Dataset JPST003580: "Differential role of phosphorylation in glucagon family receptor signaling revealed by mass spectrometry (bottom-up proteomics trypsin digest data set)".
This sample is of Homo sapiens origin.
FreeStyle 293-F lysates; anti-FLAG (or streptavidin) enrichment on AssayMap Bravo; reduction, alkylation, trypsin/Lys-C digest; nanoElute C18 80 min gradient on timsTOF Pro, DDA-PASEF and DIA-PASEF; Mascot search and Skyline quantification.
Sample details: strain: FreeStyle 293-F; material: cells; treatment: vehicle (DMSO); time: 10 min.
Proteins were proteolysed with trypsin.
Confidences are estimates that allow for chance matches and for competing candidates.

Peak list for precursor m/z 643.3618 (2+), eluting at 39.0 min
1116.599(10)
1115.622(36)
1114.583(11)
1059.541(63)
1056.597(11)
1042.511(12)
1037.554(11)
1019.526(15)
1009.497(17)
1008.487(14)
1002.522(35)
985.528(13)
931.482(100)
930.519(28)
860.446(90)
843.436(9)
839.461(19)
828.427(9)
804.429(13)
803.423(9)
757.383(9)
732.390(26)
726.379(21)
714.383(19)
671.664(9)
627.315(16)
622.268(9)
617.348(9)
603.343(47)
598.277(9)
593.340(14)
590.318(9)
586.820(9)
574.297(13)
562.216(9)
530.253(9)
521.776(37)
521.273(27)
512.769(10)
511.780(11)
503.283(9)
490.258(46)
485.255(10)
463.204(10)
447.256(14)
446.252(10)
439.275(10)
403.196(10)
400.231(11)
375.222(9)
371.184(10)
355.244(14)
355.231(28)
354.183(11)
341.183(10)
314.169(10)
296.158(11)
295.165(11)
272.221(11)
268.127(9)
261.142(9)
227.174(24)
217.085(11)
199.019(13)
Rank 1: LLQAGAELSVER (confident)
Molecular formula: C55H96N16O19
Calculated monoisotopic mass: 1284.7038 Da
Precursor mass error: +4.1 ppm
Explained intensity: 45%
Cleavages seen: 8 of 11
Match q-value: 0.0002
Protein: Dymeclin (DYM, Q7RTS9)
Precursor neutral mass: 1284.709 Da
Interpreted peaks: 227.17 b2; 296.16 int AEL-H2O; 314.17 int AEL; 355.23 b3; 490.26 y4; 521.27 y10-H2O²⁺; 586.82 y11²⁺; 603.34 y5; 714.38 y6-H2O; 732.39 y6; 803.42 y7; 860.45 y8; 931.48 y9; 1042.51 y10-NH3; 1059.54 y10